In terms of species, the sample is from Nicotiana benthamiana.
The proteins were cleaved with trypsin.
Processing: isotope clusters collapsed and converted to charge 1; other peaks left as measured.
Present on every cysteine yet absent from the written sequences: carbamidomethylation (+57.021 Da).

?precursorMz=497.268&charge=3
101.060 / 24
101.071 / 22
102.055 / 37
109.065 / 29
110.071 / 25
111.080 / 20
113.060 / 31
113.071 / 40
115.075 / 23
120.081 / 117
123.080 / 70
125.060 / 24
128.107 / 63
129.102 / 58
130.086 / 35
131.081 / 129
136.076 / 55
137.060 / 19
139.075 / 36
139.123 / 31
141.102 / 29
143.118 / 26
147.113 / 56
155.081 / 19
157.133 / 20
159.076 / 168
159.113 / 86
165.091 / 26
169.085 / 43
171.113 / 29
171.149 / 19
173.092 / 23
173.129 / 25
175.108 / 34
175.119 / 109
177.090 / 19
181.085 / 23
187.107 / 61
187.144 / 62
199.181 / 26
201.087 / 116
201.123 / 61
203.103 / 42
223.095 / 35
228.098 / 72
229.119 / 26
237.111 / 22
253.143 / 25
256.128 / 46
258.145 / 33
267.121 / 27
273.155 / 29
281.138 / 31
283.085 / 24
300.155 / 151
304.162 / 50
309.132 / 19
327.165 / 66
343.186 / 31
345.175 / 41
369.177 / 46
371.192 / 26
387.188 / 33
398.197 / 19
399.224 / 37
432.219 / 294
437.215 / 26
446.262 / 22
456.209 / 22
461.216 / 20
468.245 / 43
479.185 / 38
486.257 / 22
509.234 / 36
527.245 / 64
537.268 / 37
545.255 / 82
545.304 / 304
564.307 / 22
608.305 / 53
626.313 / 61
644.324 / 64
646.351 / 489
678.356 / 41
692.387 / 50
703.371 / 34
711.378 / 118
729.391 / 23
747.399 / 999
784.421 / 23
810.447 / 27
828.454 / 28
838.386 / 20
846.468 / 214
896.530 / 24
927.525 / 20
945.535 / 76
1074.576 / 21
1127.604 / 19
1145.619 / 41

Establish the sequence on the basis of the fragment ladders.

The precursor at m/z 497.268, charge 3+, has a neutral mass of 1488.782 Da.

The y series is read from the C-terminus and starts from water plus a proton (19.018):
y1 175.119: +156.101 = R
y2 304.162: +129.043 = E
y3 432.219: +128.057 = Q
y4 545.304: +113.085 = L/I
y5 646.351: +101.047 = T
y6 747.399: +101.048 = T
y7 846.468: +99.069 = V
y8 945.535: +99.067 = V
y9 1074.576: +129.041 = maybe E
y10 1145.619: +71.043 = A
Gap between the last y ion and the whole peptide (MH+): 344.17 = residues not identified by this step

b series, N-terminal residue first, counted from a proton (1.007):
b2 159.076: +158.069 = a gap that may be A + S, or G + T (this step gives no order)
b ion 345.175: +186.099 = a gap that may be W, or S + V (this step gives no order)
b ion 545.255: +200.080 = a gap that may be A + E (this step gives no order)
b ion 644.324: +99.069 = V

Reading, N- to C-terminus: [158.069 Da][186.099 Da]A[129.041 Da]VVTTLQER (unresolved stretches are given as masses). Leu and Ile weigh the same, so both are written L.

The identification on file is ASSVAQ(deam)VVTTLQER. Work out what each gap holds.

AS accounts for the 158.069 gap (calc. 158.069).
SV accounts for the 186.099 gap (calc. 186.100).
Q(deam) accounts for the 129.041 gap (calc. 129.043).
Peptide mass: 1488.778 Da (calculated).

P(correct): 99%
Annotation: 175.12 y1 +R; 304.16 y2 +E; 432.22 y3 +Q; 545.30 y4 +L; 273.16 y4++; 646.35 y5 +T; 747.40 y6 +T; 846.47 y7 +V; 945.54 y8 +V; 1074.58 y9 +Q(deam); 1145.62 y10 +A; 159.08 b2 +AS; 345.18 b4 +SV; 545.26 b6 +AQ(deam); 644.32 b7 +V; 729.39 y6-H2O; 828.45 y7-H2O; 927.53 y8-H2O; 1127.60 y10-H2O; 564.31 y10-H2O++; 228.10 b3-H2O; 327.17 b4-H2O; 527.25 b6-H2O; 626.31 b7-H2O; 131.08 a2; 143.12 internal-VA-CO; 159.11 internal-SV-CO; 171.11 internal-VA; 173.09 internal-AQ(deam)-CO; 173.13 internal-VT-CO; 175.11 internal-TT-CO; 187.11 internal-SV; 201.09 internal-AQ(deam); 201.12 internal-VT; 203.10 internal-TT; 229.12 internal-Q(deam)V; 258.15 internal-SVA; 300.16 internal-VAQ(deam); 371.19 internal-LQE; 387.19 internal-SVAQ(deam); 399.22 internal-VAQ(deam)V; 101.07 Q immonium; 102.06 E immonium